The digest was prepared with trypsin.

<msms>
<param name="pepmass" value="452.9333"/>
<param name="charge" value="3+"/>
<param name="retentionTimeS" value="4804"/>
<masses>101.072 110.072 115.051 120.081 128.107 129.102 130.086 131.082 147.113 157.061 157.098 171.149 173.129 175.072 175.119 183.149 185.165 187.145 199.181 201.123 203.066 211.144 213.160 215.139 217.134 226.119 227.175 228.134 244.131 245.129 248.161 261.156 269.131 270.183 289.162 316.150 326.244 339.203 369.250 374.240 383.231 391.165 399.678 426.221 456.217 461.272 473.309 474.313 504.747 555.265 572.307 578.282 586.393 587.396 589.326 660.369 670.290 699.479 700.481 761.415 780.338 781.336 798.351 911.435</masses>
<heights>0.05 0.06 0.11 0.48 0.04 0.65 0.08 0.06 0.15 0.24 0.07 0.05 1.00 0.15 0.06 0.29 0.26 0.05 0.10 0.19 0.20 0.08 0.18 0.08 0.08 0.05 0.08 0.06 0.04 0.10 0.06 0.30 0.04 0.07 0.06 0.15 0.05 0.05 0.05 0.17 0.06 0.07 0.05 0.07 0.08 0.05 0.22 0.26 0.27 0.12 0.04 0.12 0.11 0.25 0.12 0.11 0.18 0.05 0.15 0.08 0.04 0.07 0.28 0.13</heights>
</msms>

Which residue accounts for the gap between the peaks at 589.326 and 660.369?
Gap 71.043: alanine (A), residue mass 71.037.

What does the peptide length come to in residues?
The peptide is 13 residues long.

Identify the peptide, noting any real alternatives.
GVLVVQTAQNVTK
Estimated probability: 0.99

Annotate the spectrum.
101.072 is immonium Q, 129.102 is a2, 130.086 is y1-NH3, 147.113 is y1, 157.098 is b2, 248.161 is y2, 270.183 is b3, 369.250 is b4, 461.272 is y4, 572.307 is y5-NH3, 589.326 is y5, 660.369 is y6, 761.415 is y7
Probable second peptide in the scan: SIFPIQDEHNR, charge 3, m/z 452.56; its peaks: 175.119 is y1, 201.123 is b2, 289.162 is y2, 426.221 is y3, 555.265 is y4, 670.290 is y5, 798.351 is y6, 911.435 is y7